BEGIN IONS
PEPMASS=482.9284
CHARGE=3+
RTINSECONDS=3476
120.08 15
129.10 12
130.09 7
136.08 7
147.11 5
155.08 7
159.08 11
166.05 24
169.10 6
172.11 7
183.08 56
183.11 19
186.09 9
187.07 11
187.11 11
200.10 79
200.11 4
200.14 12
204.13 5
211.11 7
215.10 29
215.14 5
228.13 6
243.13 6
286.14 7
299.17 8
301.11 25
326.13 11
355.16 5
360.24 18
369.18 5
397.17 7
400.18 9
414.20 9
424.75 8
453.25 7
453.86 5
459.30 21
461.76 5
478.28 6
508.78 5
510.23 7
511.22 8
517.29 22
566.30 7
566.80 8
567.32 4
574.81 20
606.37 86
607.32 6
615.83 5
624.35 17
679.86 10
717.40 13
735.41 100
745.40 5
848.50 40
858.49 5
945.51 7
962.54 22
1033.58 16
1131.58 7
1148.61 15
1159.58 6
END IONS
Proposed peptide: AQVDANLEFVRGK - very strong
Modifications: none; Chemical formula: C63H103N19O20; Mass error: +0.5 ppm; Backbone bonds with an ion: 11 of 12; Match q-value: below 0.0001; Taxon: Trichoplusia ni; Observed mass: 1445.763 Da
Matched peaks: 147.11 is y1 | 204.13 is y2 | 360.24 is y3 | 459.30 is y4 | 606.37 is y5 | 735.41 is y6 | 848.50 is y7 | 424.75 is y7++ | 962.54 is y8 | 1033.58 is y9 | 517.29 is y9++ | 1148.61 is y10 | 574.81 is y10++ | 624.35 is y11++ | 200.10 is b2 | 299.17 is b3 | 414.20 is b4 | 129.10 is y1-H2O | 130.09 is y1-NH3 | 187.11 is y2-NH3 | 717.40 is y6-H2O | 945.51 is y8-NH3 | 508.78 is y9-NH3++ | 1131.58 is y10-NH3 | 566.30 is y10-NH3++ | 615.83 is y11-NH3++ | 679.86 is y12-NH3++ | 183.08 is b2-NH3 | 397.17 is b4-NH3 | 172.11 is a2 | 159.08 is DA-CO internal | 186.09 is AN internal | 187.07 is DA internal | 200.14 is QV-CO internal | 215.10 is VD internal | 215.14 is LE-CO internal | 228.13 is QV internal | 243.13 is LE internal | 286.14 is VDA internal | 301.11 is DAN internal | 400.18 is VDAN internal | 120.08 is Imm-F | 566.80 is y10-NH3++ M+1

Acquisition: Material from Trichoplusia ni was analysed. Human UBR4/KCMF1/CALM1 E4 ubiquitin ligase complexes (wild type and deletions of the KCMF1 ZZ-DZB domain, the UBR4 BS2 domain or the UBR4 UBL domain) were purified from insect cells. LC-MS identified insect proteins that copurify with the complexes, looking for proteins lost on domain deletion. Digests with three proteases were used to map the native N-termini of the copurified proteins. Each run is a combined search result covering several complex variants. The protease here was trypsin. Fragmentation by HCD; spectra measured on Orbitrap Exploris 480.